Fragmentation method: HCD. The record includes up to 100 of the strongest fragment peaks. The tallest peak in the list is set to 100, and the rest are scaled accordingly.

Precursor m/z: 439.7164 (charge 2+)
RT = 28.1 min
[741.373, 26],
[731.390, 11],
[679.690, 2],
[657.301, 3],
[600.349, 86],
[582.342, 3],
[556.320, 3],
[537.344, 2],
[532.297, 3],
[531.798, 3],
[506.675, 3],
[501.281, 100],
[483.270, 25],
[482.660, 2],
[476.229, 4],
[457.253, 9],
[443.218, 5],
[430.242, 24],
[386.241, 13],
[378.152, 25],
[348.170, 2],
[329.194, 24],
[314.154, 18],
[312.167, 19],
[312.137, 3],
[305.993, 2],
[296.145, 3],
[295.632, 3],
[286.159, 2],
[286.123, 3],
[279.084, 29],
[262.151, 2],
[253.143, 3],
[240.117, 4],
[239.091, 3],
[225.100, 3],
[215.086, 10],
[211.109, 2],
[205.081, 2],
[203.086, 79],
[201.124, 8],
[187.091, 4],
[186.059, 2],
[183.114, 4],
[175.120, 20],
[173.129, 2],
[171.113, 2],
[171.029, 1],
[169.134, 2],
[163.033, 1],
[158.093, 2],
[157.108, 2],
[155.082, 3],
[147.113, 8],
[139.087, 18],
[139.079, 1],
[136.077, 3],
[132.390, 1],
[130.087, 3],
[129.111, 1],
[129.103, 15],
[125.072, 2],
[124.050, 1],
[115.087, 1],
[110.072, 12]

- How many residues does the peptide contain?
  It has 8 residues.

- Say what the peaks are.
  - 175.120: y1 +R
- 329.194: y3 +PG
- 430.242: y4 +T
- 501.281: y5 +A
- 600.349: y6 +V
- 731.390: y7 +M
- 279.084: b2 +M[Oxidation]M
- 378.152: b3 +V
- 157.108: y1-H2O
- 158.093: y1-NH3
- 312.167: y3-NH3
- 483.270: y5-H2O
- 582.342: y6-H2O
- 215.086: b2-CH4SO
- 314.154: b3-CH4SO
- 155.082: PG internal
- 171.113: VA internal

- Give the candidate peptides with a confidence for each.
  M[Oxidation]MVATPGR (0.98)